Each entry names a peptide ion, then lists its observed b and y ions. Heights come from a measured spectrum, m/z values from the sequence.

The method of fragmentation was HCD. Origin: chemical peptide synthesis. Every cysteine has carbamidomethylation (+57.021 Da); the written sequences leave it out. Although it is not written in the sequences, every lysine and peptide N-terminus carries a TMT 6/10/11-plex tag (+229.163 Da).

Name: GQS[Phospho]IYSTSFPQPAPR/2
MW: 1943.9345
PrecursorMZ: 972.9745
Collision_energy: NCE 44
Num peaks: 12
175.1190 55 y1
272.1717 55 y2
287.1917 100 b1
343.2088 7 y3
415.2502 79 b2
440.2616 80 y4
665.3729 61 y6
812.4413 17 y7
899.4734 18 y8
1000.5211 13 y9
1087.5531 19 y10
1250.6165 14 y11

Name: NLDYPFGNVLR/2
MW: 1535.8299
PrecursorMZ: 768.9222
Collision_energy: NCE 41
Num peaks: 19
175.1190 46 y1
288.2030 7 y2
344.2131 43 b1
387.2714 4 y3
457.2972 12 b2
501.3144 2 y4
558.3358 6 y5
572.3242 100 b3
705.4042 4 y6
735.3875 57 b4
802.4570 24 y7
832.4402 3 b5
965.5203 68 y8
979.5087 4 b6
1036.5302 6 b7
1080.5472 6 y9
1150.5730 10 b8
1193.6313 4 y10
1249.6415 1 b9

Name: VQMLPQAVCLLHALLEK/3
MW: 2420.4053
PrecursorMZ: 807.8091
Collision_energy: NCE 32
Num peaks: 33
329.2386 12 b1
376.2757 27 y1
457.2972 8 b2
470.2949 60 y6++
505.3183 38 y2
526.8369 10 y7++
588.3377 12 b3
618.4024 55 y3
663.3943 10 y9++
701.4218 77 b4
712.9285 5 y10++
731.4865 83 y4
748.4470 2 y11++
802.5236 100 y5
810.4518 58 b12++
845.9703 75 b13++
861.0027 20 y13++
902.5124 45 b14++
917.5447 5 y14++
926.5331 12 b6
939.5825 73 y6
959.0544 20 b15++
983.0650 2 y15++
997.5702 20 b7
1023.5757 10 b16++
1047.0942 5 y16++
1052.6665 20 y7
1096.6387 27 b8
1256.6693 12 b9
1325.7812 10 y9
1369.7533 18 b10
1482.8374 38 b11
1720.9982 2 y13

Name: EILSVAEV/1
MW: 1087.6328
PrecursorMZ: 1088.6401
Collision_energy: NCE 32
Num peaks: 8
318.1660 3 y3
359.2128 55 b1
472.2969 66 b2
585.3809 70 b3
672.4130 100 b4
771.4814 51 b5
842.5185 47 b6
971.5611 37 b7

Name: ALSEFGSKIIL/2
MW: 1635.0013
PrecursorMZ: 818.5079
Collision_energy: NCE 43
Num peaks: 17
301.2073 100 b1
414.2914 49 b2
501.3234 30 b3
630.3660 48 b4
639.8765 54 b8++
696.4186 17 b9++
715.5280 8 y4
752.9606 5 b10++
777.4344 20 b5
802.5599 5 y5
834.4559 13 b6
859.5814 8 y6
921.4879 13 b7
1006.6498 7 y7
1135.6924 3 y8
1222.7245 5 y9
1335.8085 3 y10

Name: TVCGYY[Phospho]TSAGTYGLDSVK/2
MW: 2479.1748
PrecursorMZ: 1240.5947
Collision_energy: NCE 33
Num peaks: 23
331.2179 30 b1
376.2757 77 y1
430.2863 36 b2
475.3441 13 y2
562.3762 100 y3
590.3170 28 b3
647.3384 15 b4
677.4031 20 y4
790.4872 5 y5
810.4017 21 b5
847.5087 26 y6
1010.5720 11 y7
1053.4314 13 b6
1111.6196 7 y8
1154.4791 7 b7
1168.6411 24 y9
1239.6782 12 y10
1312.5482 8 b9
1326.7102 14 y11
1369.5697 7 b10
1427.7579 10 y12
1670.7876 6 y13
1918.8131 13 b15

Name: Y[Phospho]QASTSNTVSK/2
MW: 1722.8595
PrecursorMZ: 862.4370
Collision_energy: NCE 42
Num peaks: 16
376.2757 61 y1
463.3078 100 y2
473.1999 94 b1
562.3762 40 y3
601.2584 70 b2
663.4238 24 y4
672.2955 43 b3
759.3276 18 b4
777.4668 14 y5
860.3752 7 b5
864.4988 24 y6
965.5465 11 y7
1052.5785 17 y8
1061.4502 22 b7
1123.6156 17 y9
1162.4979 5 b8

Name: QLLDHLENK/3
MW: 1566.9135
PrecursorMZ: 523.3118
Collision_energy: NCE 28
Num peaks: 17
358.2288 2 b1
366.7263 6 y4++
376.2757 10 y1
418.7450 100 b5++
435.2558 19 y5++
471.3128 4 b2
475.2870 37 b6++
490.3187 41 y2
492.7692 3 y6++
539.8083 37 b7++
584.3969 5 b3
596.8298 6 b8++
605.8533 3 y8++
619.3613 65 y3
699.4238 36 b4
732.4453 20 y4
836.4828 11 b5

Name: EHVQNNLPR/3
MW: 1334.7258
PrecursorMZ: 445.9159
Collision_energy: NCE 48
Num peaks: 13
175.1190 22 y1
248.6395 10 b2++
272.1717 24 y2
298.1737 1 b3++
359.2128 100 b1
362.2030 2 b4++
385.2558 5 y3
496.2717 59 b2
499.2987 6 y4
595.3401 6 b3
613.3416 7 y5
723.3987 1 b4
741.4002 4 y6

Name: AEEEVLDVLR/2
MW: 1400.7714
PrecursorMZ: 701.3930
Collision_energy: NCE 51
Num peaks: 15
175.1190 100 y1
288.2030 13 y2
301.2073 29 b1
387.2714 45 y3
430.2499 36 b2
502.2984 5 y4
559.2925 57 b3
615.3824 2 y5
688.3351 94 b4
714.4509 2 y6
787.4035 20 b5
843.4935 2 y7
900.4876 3 b6
972.5360 2 y8
1015.5145 9 b7